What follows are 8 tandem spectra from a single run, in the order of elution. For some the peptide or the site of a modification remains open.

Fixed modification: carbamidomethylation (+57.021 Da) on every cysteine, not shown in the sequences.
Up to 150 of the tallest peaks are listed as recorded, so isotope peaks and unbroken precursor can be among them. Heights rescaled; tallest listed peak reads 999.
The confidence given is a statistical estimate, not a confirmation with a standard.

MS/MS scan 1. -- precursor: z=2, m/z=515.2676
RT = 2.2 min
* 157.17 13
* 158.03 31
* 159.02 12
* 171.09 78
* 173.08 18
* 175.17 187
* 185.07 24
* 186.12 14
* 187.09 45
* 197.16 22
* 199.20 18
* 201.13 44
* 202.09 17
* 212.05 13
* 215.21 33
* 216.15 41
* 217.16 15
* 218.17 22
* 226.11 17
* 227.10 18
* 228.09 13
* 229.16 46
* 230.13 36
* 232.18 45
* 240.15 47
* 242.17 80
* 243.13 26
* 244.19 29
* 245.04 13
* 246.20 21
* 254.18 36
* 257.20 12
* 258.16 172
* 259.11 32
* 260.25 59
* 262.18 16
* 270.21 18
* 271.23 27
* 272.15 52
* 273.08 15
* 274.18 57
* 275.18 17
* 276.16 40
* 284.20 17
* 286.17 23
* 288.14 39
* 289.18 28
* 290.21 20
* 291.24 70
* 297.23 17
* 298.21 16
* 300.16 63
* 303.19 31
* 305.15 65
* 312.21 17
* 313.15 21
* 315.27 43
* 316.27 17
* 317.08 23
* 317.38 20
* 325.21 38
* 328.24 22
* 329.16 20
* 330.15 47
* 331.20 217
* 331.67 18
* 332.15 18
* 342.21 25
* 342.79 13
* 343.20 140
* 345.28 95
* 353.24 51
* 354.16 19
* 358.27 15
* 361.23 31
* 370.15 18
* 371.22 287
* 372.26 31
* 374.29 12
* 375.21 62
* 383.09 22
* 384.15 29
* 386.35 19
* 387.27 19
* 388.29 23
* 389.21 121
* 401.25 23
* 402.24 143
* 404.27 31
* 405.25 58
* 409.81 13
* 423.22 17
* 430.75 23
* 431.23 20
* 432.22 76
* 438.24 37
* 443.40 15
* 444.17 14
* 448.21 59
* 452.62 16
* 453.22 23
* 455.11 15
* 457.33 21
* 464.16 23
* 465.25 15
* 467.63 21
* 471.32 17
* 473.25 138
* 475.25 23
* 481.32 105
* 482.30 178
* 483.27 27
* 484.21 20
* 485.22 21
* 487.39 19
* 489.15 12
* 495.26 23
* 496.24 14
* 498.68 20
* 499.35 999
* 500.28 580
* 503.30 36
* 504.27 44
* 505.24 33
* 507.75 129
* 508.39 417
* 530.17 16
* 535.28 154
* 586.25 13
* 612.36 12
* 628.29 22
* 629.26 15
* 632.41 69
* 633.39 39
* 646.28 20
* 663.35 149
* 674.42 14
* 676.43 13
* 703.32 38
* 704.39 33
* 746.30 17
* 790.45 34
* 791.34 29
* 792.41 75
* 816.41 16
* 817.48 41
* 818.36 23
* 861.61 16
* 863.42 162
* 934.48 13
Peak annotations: -
Peptide matches: not identified

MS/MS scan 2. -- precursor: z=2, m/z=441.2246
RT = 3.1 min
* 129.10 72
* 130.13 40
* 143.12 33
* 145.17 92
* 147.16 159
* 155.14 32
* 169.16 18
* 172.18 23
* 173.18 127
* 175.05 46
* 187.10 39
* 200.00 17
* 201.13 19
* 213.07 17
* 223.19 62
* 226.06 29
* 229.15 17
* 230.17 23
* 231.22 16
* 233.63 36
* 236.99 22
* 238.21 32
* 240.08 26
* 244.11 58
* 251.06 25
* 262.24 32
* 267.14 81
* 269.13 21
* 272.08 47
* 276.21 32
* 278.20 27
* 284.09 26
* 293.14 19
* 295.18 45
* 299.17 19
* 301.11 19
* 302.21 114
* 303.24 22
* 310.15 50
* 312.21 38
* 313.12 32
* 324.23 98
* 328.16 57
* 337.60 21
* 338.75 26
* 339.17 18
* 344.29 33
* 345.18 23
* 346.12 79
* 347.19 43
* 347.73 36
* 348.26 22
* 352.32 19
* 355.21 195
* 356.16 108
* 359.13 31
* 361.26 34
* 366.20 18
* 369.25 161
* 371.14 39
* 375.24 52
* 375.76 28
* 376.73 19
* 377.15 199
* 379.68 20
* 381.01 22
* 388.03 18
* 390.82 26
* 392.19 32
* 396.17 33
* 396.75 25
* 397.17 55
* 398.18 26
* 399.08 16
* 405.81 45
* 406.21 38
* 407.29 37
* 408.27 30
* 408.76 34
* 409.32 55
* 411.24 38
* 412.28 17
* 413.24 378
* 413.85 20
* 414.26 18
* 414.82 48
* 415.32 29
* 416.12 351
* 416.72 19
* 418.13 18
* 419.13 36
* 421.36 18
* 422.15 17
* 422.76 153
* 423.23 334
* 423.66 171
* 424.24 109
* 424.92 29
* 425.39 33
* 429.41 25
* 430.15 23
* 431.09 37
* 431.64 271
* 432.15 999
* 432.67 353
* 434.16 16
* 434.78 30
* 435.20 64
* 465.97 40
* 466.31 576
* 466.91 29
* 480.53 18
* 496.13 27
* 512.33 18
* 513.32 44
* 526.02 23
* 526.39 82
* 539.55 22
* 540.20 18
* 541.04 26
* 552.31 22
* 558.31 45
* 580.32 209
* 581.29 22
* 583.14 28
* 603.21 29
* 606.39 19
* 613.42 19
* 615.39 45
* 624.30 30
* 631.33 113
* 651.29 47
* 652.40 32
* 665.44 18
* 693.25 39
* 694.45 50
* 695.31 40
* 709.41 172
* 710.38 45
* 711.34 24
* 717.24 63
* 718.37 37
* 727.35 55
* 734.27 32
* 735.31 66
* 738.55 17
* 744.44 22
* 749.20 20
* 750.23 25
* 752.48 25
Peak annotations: 369.25 -> y3 +PPR; 466.31 -> y4 +P; 580.32 -> y5 +N; 709.41 -> y6 +E; 355.21 -> y6++; 173.18 -> b2 +TA; 302.21 -> b3 +E; 416.12 -> b4 +N; 513.32 -> b5 +P; 155.14 -> b2-H2O; 145.17 -> a2; 432.15 -> precursor-H2O++; 581.29 -> y5 M+1; 710.38 -> y6 M+1
Peptide matches:
#1 TAENPPPR (fairly high, 95%)
Molecular formula: C37H60N12O13
Protein: Uncharacterized protein (AB1Y20_018161, A0AB34JRH9)
Residues the ladder does not order: T1-A2, P6-R8

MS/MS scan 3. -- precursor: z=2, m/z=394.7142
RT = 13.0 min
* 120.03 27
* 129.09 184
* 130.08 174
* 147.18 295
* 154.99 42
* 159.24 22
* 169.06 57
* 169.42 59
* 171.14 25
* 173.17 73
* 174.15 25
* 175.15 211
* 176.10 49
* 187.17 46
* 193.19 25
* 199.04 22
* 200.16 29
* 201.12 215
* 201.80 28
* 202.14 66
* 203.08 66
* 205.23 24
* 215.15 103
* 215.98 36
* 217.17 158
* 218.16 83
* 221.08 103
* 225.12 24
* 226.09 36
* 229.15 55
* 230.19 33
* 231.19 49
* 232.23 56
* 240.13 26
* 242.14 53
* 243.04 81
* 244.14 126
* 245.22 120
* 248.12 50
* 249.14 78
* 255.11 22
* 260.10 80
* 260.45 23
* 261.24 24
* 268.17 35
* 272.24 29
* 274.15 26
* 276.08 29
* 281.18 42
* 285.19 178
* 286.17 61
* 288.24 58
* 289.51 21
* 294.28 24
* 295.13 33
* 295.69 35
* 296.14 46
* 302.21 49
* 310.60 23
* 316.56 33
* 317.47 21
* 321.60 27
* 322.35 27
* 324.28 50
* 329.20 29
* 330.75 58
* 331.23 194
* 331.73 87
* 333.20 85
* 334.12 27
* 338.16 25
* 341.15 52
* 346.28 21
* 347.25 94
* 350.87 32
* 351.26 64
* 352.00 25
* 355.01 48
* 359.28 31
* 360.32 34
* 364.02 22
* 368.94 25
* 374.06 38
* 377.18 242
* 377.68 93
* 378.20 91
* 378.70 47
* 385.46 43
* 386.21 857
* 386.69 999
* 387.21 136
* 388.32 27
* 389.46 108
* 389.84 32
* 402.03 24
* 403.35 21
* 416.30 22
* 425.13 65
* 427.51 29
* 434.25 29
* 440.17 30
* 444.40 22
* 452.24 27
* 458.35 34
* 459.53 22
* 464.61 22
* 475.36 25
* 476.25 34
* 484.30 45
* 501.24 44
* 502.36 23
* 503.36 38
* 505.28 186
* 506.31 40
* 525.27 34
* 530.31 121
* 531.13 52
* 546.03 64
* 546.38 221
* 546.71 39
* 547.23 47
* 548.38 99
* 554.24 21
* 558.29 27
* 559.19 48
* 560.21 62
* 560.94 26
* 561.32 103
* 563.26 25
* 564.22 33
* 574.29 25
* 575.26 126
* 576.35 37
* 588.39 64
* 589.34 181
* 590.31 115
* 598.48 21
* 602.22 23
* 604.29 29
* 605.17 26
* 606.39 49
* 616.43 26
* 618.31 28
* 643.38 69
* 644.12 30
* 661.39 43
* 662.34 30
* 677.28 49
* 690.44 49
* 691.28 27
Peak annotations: -
Peptide matches: unassigned

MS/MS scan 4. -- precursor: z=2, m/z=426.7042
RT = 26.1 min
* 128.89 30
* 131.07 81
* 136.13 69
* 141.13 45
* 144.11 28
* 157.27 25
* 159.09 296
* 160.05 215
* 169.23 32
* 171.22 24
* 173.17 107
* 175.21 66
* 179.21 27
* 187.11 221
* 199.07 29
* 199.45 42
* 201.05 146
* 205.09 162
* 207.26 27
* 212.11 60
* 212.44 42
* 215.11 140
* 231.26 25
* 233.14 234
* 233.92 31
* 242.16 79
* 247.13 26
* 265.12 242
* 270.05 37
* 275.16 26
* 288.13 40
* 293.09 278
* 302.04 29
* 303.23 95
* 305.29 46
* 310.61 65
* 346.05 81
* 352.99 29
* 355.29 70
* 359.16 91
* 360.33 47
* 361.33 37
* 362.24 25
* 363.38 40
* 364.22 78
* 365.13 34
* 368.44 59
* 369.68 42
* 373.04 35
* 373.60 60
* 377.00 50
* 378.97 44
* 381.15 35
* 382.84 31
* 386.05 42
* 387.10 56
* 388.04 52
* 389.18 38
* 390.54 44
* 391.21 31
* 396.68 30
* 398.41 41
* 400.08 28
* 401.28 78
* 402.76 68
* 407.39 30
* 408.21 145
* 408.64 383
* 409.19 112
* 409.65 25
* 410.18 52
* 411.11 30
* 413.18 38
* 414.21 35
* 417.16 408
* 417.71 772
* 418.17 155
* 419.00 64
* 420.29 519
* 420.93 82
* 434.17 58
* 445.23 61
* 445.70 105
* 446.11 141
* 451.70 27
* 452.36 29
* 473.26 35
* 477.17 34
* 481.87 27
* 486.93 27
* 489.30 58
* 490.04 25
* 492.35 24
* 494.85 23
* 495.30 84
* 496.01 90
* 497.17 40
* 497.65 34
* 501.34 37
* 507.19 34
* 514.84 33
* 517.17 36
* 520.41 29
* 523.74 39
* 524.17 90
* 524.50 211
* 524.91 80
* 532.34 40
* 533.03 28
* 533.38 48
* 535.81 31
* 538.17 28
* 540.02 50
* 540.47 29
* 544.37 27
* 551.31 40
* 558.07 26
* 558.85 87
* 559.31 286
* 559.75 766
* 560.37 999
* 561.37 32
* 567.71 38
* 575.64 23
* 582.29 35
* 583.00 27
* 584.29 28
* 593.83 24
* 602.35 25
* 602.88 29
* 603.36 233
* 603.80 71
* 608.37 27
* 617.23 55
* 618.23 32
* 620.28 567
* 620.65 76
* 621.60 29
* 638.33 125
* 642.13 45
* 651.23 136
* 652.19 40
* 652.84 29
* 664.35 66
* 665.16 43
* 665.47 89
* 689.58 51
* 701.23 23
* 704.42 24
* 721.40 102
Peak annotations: 175.21 -> y1 +R; 303.23 -> y2 +Q; 434.17 -> y3 +M; 620.28 -> y5 +SV; 721.40 -> y6 +T; 233.14 -> b2 +MT; 215.11 -> b2-H2O; 205.09 -> a2; 417.71 -> precursor-H2O++
Peptide matches:
#1 MTSVMQR (fairly high, 85%)
#2 another sequence or form (very low, 15%)
Molecular formula: C33H61N11O11S2
Protein: Nop domain-containing protein (AB1Y20_019106, A0AB34JTI6)
Residues the ladder does not order: S3-V4

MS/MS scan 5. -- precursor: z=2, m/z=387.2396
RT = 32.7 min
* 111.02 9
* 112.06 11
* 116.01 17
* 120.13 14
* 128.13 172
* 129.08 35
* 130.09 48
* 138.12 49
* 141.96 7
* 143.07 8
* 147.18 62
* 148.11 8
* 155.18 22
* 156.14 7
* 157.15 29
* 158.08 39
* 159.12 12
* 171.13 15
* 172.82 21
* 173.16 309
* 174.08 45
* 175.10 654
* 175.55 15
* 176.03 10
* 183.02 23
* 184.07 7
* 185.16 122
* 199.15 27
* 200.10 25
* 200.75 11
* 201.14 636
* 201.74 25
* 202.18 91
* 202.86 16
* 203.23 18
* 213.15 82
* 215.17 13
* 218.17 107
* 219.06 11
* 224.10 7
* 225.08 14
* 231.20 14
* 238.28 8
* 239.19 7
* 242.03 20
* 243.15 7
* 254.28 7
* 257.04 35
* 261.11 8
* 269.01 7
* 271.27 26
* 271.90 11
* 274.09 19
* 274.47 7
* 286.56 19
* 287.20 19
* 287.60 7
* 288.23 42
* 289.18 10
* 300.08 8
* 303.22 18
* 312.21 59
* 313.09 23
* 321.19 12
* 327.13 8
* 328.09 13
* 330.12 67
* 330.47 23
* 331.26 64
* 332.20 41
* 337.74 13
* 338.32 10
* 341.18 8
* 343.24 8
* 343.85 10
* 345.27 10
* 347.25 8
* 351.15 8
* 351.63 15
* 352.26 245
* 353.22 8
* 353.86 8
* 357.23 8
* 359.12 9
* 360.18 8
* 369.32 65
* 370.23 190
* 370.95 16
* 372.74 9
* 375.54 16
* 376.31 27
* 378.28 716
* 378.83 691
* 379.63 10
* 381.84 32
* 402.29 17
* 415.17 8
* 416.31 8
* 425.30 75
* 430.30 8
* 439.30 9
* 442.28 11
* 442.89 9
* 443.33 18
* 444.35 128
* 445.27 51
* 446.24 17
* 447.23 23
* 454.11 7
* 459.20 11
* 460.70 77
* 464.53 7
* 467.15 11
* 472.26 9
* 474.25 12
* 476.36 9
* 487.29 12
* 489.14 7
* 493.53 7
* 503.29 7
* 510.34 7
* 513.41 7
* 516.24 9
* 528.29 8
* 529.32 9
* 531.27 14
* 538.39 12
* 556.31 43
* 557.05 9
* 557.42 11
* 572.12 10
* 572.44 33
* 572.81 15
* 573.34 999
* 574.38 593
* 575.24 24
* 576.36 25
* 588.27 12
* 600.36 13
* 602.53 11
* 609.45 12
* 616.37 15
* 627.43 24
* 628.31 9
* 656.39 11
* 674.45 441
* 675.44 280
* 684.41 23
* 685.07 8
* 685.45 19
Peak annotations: 147.18 -> y1 +K; 218.17 -> y2 +A; 331.26 -> y3 +I; 444.35 -> y4 +L; 573.34 -> y5 +E; 674.45 -> y6 +T; 201.14 -> b2 +VT; 330.12 -> b3 +E; 627.43 -> b6 +LIA; 130.09 -> y1-NH3; 312.21 -> b3-H2O; 425.30 -> b4-H2O; 173.16 -> a2; 378.28 -> precursor-H2O++; 445.27 -> y4 M+1; 628.31 -> b6 M+1
Peptide matches:
#1 VTELIAK (low, 45%)
#2 VTEIIAK (low, 45%)

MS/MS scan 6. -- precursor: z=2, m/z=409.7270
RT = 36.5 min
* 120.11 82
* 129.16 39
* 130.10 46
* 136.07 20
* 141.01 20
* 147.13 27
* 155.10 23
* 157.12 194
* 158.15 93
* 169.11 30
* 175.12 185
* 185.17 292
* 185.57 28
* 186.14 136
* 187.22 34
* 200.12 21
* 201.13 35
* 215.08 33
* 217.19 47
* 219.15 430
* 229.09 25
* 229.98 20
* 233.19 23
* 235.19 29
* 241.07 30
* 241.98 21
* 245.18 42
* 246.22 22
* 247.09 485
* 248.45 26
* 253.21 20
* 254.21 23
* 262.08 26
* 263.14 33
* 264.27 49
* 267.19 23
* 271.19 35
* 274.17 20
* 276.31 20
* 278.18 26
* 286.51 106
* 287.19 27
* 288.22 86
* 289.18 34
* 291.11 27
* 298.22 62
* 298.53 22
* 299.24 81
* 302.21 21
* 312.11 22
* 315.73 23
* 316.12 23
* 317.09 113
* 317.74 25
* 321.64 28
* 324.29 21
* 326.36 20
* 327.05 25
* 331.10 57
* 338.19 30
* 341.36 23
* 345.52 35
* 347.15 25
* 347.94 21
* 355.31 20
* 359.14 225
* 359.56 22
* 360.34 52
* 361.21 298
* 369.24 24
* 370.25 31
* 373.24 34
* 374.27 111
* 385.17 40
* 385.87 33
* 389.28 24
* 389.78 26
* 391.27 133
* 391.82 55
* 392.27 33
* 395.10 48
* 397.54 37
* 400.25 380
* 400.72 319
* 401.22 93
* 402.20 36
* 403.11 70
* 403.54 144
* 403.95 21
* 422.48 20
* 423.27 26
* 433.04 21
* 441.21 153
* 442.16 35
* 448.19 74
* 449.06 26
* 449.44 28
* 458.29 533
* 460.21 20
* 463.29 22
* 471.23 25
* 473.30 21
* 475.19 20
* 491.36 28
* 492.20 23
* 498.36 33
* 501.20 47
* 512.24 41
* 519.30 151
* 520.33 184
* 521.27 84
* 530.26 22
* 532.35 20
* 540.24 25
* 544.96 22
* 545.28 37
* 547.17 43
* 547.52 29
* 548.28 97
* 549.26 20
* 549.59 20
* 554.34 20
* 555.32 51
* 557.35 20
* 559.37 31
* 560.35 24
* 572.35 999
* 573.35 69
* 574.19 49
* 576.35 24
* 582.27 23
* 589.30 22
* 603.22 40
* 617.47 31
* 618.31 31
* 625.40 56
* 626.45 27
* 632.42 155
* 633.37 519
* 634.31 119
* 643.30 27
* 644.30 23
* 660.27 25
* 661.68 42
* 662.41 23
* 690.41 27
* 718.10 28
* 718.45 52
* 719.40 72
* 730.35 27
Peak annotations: 175.12 -> y1 +R; 274.17 -> y2 +V; 458.29 -> y4 +PS; 572.35 -> y5 +N; 719.40 -> y6 +F; 247.09 -> b2 +VF; 545.28 -> b5 +NPS; 157.12 -> y1-H2O; 441.21 -> b4-NH3; 219.15 -> a2; 361.21 -> b3 or y3; 400.25 -> precursor-H2O++; 120.11 -> immonium F; 442.16 -> b4-NH3 M+1; 573.35 -> y5 M+1
Peptide matches:
#1 VFNPSVR (fairly high, 85%)
#2 another sequence or form (very low, 15%)
Molecular formula: C37H59N11O10
Protein: Sulfite oxidase (AB1Y20_000281, A0AB34K7F5)
Residues the ladder does not order: P4-S5

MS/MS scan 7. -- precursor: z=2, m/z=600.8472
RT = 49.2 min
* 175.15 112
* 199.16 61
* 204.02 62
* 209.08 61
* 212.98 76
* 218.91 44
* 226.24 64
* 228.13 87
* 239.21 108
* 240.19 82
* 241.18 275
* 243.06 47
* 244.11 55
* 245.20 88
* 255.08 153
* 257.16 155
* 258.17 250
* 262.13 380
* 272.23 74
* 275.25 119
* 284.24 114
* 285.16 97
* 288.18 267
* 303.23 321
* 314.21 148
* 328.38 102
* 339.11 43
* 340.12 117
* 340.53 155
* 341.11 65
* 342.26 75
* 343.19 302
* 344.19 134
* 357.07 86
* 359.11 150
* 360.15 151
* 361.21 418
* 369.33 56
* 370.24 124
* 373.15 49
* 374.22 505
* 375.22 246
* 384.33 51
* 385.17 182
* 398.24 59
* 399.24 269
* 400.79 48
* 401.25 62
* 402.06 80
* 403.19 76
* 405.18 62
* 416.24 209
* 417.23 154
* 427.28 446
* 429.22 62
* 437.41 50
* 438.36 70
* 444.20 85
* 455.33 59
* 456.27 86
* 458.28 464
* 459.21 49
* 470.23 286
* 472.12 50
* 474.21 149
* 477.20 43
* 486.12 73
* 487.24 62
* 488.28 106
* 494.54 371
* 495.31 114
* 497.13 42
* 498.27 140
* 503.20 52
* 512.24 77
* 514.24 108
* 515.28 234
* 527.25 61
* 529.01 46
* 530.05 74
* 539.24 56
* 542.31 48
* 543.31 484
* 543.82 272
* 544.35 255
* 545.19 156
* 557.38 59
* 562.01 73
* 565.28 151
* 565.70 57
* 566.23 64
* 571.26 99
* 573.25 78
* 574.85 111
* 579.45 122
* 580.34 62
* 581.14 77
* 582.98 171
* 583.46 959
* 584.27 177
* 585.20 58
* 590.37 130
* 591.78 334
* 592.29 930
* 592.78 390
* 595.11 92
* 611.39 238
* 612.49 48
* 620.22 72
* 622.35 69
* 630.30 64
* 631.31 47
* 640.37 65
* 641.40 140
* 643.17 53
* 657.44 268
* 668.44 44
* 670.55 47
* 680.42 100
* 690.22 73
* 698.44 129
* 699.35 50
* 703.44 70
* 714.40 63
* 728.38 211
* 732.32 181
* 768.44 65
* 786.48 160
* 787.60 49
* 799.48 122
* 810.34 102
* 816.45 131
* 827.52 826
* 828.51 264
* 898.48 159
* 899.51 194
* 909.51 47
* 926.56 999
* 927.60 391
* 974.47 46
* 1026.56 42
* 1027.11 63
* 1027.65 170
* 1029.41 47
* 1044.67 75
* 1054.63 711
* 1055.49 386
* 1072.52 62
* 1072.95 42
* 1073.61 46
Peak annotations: 275.25 -> y2 +QK; 374.22 -> y3 +V; 503.20 -> y4 +E; 590.37 -> y5 +S; 703.44 -> y6 +L; 816.45 -> y7 +I; 1044.67 -> y9 +VE; 385.17 -> b3 +RVE; 498.27 -> b4 +I; 611.39 -> b5 +L; 698.44 -> b6 +S; 827.52 -> b7 +E; 926.56 -> b8 +V; 1054.63 -> b9 +Q; 257.16 -> y2-H2O; 258.17 -> y2-NH3; 239.21 -> b2-NH3; 680.42 -> b6-H2O; 909.51 -> b8-NH3; 228.13 -> a2; 799.48 -> y7-NH3 or a7; 592.29 -> precursor-H2O++; 592.78 -> precursor-NH3++; 612.49 -> b5 M+1; 699.35 -> b6 M+1; 828.51 -> b7 M+1; 927.60 -> b8 M+1; 1055.49 -> b9 M+1
Peptide matches:
#1 RVEILSEVQK (high, 99%)
Molecular formula: C52H93N15O17
Residues the ladder does not order: V2-E3

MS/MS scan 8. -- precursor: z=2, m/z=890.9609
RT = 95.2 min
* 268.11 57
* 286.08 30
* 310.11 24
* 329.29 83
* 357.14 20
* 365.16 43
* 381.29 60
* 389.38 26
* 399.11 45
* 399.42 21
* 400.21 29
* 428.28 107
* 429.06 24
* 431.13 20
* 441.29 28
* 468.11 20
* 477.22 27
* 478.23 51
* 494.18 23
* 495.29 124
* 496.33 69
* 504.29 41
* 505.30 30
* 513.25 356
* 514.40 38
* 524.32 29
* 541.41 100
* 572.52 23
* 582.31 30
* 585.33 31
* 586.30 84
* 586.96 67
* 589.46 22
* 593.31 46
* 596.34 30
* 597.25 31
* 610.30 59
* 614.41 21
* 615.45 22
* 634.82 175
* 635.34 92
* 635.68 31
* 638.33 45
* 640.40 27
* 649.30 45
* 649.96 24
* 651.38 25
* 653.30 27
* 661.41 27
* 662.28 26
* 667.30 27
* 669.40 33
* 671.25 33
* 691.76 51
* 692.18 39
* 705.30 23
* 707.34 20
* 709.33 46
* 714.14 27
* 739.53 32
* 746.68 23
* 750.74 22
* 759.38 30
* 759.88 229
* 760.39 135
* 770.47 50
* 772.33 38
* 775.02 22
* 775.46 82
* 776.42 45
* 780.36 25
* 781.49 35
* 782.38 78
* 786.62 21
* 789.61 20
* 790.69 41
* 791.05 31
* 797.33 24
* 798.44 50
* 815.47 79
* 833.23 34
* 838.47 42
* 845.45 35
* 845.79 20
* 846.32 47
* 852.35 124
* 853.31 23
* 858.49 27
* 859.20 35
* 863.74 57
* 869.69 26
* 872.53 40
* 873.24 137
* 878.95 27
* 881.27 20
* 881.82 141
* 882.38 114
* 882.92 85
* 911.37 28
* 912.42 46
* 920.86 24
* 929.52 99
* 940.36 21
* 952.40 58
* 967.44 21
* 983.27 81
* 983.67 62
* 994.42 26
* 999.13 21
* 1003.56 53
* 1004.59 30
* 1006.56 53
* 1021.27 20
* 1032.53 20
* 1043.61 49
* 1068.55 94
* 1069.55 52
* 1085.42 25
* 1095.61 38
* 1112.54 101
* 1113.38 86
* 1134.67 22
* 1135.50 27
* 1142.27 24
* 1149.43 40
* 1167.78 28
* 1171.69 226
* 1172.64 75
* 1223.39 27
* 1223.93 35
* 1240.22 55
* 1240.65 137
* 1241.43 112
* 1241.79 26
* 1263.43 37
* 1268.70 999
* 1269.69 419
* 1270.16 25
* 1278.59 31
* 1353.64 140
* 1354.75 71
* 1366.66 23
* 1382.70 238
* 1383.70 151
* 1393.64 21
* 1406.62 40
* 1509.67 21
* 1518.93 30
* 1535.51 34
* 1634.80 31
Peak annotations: -
Peptide matches: no peptide assigned

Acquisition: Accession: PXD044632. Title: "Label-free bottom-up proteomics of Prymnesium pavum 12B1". Source species: Prymnesium parvum. Recorded for this sample: strain: 12B1; material: lyophilized cell pellet; extract: tryptic peptides (urea/SDS lysate). Digestion was done with trypsin. Instrument and fragmentation method: Orbitrap Fusion, CID. Fragment tolerance: 0.5 m/z.